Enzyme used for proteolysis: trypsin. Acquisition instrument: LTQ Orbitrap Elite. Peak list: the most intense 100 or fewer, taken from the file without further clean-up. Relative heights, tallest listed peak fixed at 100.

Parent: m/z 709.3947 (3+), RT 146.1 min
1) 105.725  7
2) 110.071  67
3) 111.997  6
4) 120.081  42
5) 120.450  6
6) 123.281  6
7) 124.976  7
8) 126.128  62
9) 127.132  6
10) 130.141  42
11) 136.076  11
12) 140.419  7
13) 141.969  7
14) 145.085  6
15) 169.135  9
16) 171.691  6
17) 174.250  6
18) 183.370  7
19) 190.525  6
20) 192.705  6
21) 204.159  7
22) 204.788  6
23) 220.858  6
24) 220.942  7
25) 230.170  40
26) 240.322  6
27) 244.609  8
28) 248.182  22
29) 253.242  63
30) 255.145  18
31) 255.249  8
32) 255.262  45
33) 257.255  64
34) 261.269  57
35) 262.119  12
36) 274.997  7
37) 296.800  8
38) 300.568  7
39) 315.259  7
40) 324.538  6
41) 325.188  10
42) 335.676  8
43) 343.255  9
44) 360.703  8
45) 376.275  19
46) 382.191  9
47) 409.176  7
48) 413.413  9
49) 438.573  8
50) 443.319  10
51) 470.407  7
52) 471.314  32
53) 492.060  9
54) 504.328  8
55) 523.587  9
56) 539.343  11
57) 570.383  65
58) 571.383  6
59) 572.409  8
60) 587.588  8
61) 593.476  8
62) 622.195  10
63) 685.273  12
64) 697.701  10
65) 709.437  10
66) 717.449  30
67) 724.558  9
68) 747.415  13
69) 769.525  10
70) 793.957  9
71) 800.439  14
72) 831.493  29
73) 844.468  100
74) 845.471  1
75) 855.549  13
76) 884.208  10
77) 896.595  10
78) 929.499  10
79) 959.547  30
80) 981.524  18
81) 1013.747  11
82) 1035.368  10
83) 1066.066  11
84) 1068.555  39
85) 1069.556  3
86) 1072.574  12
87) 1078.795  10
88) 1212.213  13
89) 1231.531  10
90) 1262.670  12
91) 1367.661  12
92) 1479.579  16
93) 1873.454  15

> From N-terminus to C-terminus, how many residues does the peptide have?
Residues: 17.

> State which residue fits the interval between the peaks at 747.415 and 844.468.
The residue matching the gap of 97.053 is proline (P), residue mass 97.053.

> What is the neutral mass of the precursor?
Computed: 2125.162 Da. Method: (m/z − 1.00728) × 3.

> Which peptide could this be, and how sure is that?
[TMT6plex]-LGAVFNQVSHPVQFTPR 99%

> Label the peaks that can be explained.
{"844.47": "y7", "110.07": "imm H", "570.38": "b4", "126.13": "reporter", "120.08": "imm F", "130.14": "reporter", "230.17": "whole tag", "1068.56": "y9", "471.31": "b3", "717.45": "b5", "959.55": "b7", "831.49": "b6", "981.52": "y8", "255.15": "y2-NH3", "747.42": "y6", "325.19": "int(PVQ)", "443.32": "a3", "343.26": "b1", "315.26": "a1", "571.38": "b4 isotope", "127.13": "reporter", "1069.56": "y9 isotope", "845.47": "y7 isotope"}

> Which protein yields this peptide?
Splicing factor 3B subunit 3 (MGAL_10B030098, A0A8B6HHU2), residues 637 to 653 (shared; other genes: 2).

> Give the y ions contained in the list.
y6, y7, y8 and y9.

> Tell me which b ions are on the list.
b1, b3, b4, b5, b6 and b7.